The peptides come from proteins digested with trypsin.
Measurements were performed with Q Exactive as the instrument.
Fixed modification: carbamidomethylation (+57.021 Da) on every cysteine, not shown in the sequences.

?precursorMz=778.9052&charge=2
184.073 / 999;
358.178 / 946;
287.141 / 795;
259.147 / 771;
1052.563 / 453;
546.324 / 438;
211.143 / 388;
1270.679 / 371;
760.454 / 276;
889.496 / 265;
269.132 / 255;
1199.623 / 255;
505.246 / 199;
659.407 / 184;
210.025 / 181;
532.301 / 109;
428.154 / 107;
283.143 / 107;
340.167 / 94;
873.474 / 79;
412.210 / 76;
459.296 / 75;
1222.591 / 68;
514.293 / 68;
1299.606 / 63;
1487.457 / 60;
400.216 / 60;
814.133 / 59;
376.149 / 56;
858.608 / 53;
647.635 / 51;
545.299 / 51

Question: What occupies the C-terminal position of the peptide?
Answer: K (lysine).

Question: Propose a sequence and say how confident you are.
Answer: [Delta:H(2)C(2)]-LM[Oxidation]AFYETISQAIK 85%

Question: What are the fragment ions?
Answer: 259.147 a2, 269.132 b2-H2O, 287.141 b2, 340.167 b3-H2O, 358.178 b3, 400.216 ISQA internal, 459.296 y4, 505.246 b4, 546.324 y5, 659.407 y6, 760.454 y7, 889.496 y8, 1052.563 y9, 1199.623 y10